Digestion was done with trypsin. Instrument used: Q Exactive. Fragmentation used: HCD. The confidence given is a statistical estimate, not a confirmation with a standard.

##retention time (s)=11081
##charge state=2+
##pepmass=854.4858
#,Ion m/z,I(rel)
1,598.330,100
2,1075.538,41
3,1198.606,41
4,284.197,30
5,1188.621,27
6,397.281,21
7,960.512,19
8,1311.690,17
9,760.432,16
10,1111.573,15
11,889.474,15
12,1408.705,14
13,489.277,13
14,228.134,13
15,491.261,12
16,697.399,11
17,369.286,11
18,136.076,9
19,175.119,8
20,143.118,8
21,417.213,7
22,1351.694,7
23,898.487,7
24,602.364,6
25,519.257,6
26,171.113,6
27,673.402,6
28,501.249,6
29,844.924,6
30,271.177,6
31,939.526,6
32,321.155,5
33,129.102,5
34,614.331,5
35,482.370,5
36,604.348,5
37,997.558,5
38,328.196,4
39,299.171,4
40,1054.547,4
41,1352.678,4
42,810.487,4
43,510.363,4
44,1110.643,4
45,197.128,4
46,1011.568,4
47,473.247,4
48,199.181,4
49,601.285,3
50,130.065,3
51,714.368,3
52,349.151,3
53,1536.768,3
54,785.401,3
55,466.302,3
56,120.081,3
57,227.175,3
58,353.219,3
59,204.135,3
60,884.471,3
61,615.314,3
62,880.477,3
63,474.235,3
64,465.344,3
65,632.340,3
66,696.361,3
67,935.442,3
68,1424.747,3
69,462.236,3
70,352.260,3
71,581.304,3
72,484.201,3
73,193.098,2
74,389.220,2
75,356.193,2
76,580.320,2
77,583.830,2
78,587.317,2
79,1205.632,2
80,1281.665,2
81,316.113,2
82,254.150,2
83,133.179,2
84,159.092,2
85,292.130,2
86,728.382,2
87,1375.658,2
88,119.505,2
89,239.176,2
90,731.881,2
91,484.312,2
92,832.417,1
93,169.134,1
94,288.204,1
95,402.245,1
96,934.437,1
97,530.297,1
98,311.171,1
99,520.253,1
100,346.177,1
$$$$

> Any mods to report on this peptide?
Modifications to report: none.

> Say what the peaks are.
143.12  a2
169.13  int. VP-CO
171.11  b2
175.12  y1
197.13  int. VP
199.18  int. LL-CO
227.18  int. LL
284.20  b3
369.29  a4
397.28  b4
482.37  a5
510.36  b5
580.32  y6-H2O
581.30  y6-NH3
598.33  y6
697.40  y7
760.43  y15-H2O²⁺
810.49  y8
880.48  b9-H2O
898.49  b9
939.53  y9
1011.57  b10
1054.55  y10
1110.64  b11
1111.57  y11
1198.61  y12
1311.69  y13

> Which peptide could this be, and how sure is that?
IGLLISGDELVPPGTAR
ID confidence: 0.99

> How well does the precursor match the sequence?
We calculate m/z 854.4856, so the error is +0.2 ppm.

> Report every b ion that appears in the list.
b2, b3, b4, b5, b9, b10 and b11.